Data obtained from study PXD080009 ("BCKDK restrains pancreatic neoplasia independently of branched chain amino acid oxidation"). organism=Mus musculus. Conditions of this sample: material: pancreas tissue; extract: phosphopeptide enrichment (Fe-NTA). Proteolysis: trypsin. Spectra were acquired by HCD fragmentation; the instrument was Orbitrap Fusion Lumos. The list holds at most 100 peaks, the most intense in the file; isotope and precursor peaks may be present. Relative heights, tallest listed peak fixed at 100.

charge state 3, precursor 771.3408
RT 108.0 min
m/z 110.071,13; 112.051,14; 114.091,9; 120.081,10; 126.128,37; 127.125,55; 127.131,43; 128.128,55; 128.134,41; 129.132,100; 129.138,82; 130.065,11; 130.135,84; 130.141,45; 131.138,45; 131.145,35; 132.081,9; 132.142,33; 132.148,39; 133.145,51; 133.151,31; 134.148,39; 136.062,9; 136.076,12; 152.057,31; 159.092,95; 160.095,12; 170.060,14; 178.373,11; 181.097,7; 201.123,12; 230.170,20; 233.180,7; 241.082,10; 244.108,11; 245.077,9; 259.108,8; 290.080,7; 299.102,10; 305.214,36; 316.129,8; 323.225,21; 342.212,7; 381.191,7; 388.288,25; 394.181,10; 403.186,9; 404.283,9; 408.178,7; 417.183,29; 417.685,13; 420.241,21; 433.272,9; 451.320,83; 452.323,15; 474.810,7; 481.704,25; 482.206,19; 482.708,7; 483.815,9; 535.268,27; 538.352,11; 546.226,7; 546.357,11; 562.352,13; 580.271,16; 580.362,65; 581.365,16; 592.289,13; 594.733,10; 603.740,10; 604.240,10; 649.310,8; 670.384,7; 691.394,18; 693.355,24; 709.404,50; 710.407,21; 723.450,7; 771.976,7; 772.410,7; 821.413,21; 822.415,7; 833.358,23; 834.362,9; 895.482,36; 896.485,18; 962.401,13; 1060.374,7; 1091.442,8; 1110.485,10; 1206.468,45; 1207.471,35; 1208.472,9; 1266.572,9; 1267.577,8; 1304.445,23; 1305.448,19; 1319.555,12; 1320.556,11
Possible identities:
1) [TMTpro]-DDGGS[Phospho]DEEDIWEEK[TMTpro], 99%
Formula: C82[13C]14H145N18[15N]4O41P
Precursor mass error: -0.9 ppm
Share of listed intensity explained: 72%
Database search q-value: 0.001
Source protein: Serine/threonine-protein phosphatase 6 regulatory subunit 3 (Ppp6r3, Q922D4)
Residues: 584-597
Organism: Mus musculus
Neutral mass: 2311.001 Da
Cleavage: one end was not made by the enzyme
Residues the ladder does not order: S5-E7, E8-D9
Identified fragments: tag reporter at 126.128, tag reporter at 127.125, tag reporter at 127.131, tag reporter at 128.128, tag reporter at 128.134, tag reporter at 129.132, tag reporter at 129.138, tag reporter at 130.135, tag reporter at 130.141, tag reporter at 131.138, tag reporter at 131.145, tag reporter at 132.142, tag reporter at 132.148, tag reporter at 133.145, tag reporter at 133.151, tag reporter at 134.148, immonium W at 159.092, immonium W isotope at 160.095, internal DE at 245.077, tag ion at 305.214, internal WE at 316.129, b_1 at 420.241, y_1 at 451.320, y_1 isotope at 452.323, b_2 at 535.268, y_2-H2O at 562.352, y_2 at 580.362, y_2 isotope at 581.365, b_3 at 592.289, b_4 at 649.310, y_3-H2O at 691.394, y_3 at 709.404, y_3 isotope at 710.407, b_6-H3PO4 at 833.358, b_6-H3PO4 isotope at 834.362, y_4 at 895.482, y_4 isotope at 896.485, b_7-H3PO4 at 962.401, b_7 at 1060.374, b_8-H3PO4 at 1091.442, b_9-H3PO4 at 1206.468, b_9-H3PO4 isotope at 1207.471, b_9-H3PO4 2nd isotope at 1208.472, b_9 at 1304.445, b_9 isotope at 1305.448, b_10-H3PO4 at 1319.555, b_10-H3PO4 isotope at 1320.556